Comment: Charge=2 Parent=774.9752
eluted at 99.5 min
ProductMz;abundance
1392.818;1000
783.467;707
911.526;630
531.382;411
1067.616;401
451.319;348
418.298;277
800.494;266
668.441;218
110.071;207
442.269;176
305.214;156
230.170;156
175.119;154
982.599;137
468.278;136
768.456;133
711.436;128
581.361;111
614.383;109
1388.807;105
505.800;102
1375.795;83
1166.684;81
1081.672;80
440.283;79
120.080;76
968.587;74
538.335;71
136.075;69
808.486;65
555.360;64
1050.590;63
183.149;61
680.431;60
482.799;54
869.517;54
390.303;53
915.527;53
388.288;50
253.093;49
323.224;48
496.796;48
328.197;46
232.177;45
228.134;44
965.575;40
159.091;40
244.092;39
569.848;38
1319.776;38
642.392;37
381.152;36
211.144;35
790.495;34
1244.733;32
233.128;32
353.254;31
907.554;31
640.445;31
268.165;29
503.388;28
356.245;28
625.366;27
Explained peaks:
ion	m/z
Imm-Y	136.075
y1	175.119
tag ion	305.214
y3-NH3	328.197
a1	440.283
b1	468.278
y5-NH3	538.335
y5	555.360
b2	581.361
y6-NH3	625.366
y6	642.392
b3	680.431
b4	808.486
y8	869.517
b5	907.554
y9	968.587
y10	1081.672
Peptide: [TMTpro]-YIVQVSPLGIR, probability 90%
Modifications: a TMTpro tag on the N-terminus | Calculated monoisotopic mass: 1547.9360 Da | Precursor mass error: -0.1 ppm | Share of listed intensity explained: 16% | Bonds covered: 7 of 10 | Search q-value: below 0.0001 | Species: Mus musculus | Residues the ladder does not order: P7-I10
Likely interfering peptide: [TMTpro]-LLHDQVGVIQFGPYK[TMTpro], charge 3, m/z 774.79; its peaks: y1 451.319, b2 531.382, y2 614.383, b3 668.441, y3 711.436, y4 768.456, b4 783.467, b5 911.526, y5 915.527, b7 1067.616, b8 1166.684

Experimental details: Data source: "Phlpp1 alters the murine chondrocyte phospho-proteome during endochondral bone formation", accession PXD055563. The sample comes from Mus musculus. Recorded for this sample: material: chondrocytes; extract: total protein (unenriched); fraction: 06. Cleaved with trypsin. Acquisition instrument: Orbitrap Fusion Lumos.